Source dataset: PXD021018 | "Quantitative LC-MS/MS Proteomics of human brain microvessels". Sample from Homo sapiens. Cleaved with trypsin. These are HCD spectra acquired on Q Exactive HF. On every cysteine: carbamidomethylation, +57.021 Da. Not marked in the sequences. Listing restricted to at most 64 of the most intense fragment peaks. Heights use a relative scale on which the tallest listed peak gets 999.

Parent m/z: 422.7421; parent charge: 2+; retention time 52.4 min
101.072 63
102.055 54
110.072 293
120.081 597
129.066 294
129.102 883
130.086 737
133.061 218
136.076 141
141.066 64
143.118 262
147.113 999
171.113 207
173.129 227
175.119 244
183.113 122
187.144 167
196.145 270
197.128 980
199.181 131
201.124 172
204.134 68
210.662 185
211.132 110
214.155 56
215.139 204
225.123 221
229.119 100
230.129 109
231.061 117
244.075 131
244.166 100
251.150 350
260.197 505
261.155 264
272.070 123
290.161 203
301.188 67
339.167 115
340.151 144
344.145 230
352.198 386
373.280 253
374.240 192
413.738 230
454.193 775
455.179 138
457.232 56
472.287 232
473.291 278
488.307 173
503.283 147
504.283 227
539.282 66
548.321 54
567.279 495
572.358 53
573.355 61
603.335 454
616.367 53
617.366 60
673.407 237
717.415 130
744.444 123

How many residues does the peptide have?
Number of residues: 7.

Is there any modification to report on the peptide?
No.

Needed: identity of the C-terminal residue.
Residue: lysine (K).

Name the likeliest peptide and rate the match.
QLDDILK
Confidence: 0.99

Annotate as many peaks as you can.
ion	m/z
a_1	101.07
y_1-H2O	129.10
y_1-NH3	130.09
y_1	147.11
a_2	214.16
b_2-NH3	225.12
y_2	260.20
b_3-H2O	339.17
b_3-NH3	340.15
internal LDD	344.15
y_3	373.28
p-H2O²⁺	413.74
b_4-H2O	454.19
b_4-NH3	455.18
internal LDDI	457.23
y_4	488.31
b_5-H2O	567.28
y_5	603.34

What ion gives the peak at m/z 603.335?
That's y_5 at m/z 603.335, in other words the last 5 residues (DDILK), charge 1+.

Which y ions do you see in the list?
y1, y2, y3, y4 and y5.